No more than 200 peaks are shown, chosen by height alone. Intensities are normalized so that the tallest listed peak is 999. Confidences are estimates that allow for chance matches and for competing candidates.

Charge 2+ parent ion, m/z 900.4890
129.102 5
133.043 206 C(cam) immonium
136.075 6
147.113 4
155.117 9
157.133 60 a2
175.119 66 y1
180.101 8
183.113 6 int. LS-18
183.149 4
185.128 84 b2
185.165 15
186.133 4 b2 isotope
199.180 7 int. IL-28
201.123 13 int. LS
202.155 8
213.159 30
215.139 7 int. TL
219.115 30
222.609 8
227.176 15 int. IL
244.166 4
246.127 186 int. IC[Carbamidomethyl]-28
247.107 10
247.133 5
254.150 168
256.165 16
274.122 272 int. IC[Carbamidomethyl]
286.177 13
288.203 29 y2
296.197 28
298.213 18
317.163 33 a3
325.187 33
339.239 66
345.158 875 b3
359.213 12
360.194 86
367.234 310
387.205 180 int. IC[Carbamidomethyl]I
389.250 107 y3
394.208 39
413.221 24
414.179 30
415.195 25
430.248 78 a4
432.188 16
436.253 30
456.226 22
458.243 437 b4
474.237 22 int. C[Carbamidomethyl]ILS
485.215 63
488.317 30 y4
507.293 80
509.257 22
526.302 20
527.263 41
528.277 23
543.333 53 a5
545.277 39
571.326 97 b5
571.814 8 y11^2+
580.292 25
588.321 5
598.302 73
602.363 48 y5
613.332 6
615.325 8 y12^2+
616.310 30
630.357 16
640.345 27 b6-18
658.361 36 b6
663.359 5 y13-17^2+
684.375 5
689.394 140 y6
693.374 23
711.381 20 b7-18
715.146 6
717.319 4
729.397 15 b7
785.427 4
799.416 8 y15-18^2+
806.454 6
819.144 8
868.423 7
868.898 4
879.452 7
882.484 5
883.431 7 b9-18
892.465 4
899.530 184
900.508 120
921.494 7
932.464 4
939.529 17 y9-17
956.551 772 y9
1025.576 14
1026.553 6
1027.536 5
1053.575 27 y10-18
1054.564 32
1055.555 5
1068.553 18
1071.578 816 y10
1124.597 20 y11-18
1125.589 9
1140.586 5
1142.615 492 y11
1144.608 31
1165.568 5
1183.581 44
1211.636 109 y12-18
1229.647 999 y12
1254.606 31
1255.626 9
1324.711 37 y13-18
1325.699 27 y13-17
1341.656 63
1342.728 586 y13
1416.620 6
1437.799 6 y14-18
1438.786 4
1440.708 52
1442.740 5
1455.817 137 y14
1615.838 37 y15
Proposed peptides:
  AIC[Carbamidomethyl]ILSAN[Deamidated]GPISNVTLR - 99%
Mods: carbamidomethylation on C3 and deamidation on N8; Error: +1.3 ppm; Bond coverage: 13 of 16; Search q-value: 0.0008

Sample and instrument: The sample was taken from Arabidopsis thaliana. Sample conditions: strain: Col-0; material: root; treatment: biotin 150 µM, 1 h; extract: streptavidin pull-down of biotinylated proteins. Protease used: trypsin. Mass spectrometer used: Q Exactive HF. Fragment m/z values are singly charged equivalents where a charge could be assigned, and as recorded otherwise.